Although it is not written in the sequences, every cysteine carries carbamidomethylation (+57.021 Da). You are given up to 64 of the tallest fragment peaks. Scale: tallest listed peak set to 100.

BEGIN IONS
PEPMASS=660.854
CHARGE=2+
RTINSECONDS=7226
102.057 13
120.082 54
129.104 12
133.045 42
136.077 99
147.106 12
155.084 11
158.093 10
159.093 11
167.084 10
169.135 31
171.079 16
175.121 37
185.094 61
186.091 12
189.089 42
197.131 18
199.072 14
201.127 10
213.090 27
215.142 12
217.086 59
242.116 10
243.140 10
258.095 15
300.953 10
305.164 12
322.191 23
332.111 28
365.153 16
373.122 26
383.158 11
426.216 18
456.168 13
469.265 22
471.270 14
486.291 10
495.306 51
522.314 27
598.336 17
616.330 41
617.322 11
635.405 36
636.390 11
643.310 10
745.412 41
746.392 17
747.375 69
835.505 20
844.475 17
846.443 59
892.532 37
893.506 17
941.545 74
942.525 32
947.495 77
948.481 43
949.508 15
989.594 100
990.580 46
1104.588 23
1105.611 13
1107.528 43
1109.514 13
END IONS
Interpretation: SEDPGSLLSLFR
Reliability: 99%
PTMs: none
Formula: C58H93N15O20
Calculated monoisotopic mass: 1319.6721 Da
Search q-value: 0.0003
Protein match: Amino acid transporter heavy chain SLC3A2 (SLC3A2, P08195)
Location: 513-524
Order not shown by the fragments: S6-L7, S9-L10
Fragment annotation: 989.594 = y9, 217.086 = b2, 120.082 = immonium F, 495.306 = y9 2+, 189.089 = a2, 175.121 = y1, 892.532 = y8, 635.405 = y5, 332.111 = b3, 522.314 = y4, 322.191 = y2, 1104.588 = y10, 835.505 = y7, 199.072 = b2-H2O, 102.057 = immonium E, 305.164 = y2-NH3, 617.322 = y11 2+, 242.116 = PGS internal, 158.093 = y1-NH3, 486.291 = y9-H2O 2+

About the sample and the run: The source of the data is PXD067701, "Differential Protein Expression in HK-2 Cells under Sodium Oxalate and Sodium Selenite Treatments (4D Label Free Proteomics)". Material from Homo sapiens was analysed. The sample: strain: HK-2; material: cells; treatment: sodium oxalate. For digestion, trypsin was used. For these measurements the instrument was Q Exactive and fragmentation was done by HCD.